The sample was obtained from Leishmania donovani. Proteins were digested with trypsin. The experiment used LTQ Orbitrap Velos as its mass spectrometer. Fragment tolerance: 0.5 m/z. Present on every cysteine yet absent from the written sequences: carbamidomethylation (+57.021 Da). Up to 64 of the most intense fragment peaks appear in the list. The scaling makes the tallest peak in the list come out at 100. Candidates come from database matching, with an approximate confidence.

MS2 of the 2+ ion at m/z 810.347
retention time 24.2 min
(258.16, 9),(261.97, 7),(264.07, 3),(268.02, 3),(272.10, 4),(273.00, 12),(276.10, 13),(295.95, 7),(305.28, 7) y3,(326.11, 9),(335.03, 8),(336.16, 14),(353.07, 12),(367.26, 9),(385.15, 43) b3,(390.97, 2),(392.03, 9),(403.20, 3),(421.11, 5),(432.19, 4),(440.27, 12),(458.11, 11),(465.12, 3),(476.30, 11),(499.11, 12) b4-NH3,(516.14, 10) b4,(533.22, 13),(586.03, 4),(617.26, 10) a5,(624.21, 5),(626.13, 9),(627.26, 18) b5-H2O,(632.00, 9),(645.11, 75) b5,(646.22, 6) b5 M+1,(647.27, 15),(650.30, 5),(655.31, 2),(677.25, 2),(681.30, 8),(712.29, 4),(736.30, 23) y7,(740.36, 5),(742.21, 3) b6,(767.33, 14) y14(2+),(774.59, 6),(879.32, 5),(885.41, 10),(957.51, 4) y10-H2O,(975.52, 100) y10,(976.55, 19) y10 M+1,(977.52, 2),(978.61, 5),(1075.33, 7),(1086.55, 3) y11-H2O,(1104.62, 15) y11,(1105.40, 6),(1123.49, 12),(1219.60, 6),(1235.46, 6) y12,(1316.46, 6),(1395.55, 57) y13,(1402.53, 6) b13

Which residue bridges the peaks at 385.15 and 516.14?
The match is methionine (M): gap 130.99, residue mass 131.04.

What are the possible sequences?
SHCMEPAASSQESAK [99%]

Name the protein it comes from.
Hypothetical_protein_conserved (LDHU3_31.1760, A0A6J8FLI6), residues 248 to 262.

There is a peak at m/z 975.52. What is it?
The ion y10 accounts for m/z 975.52: the last 10 residues (PAASSQESAK), charge 1+.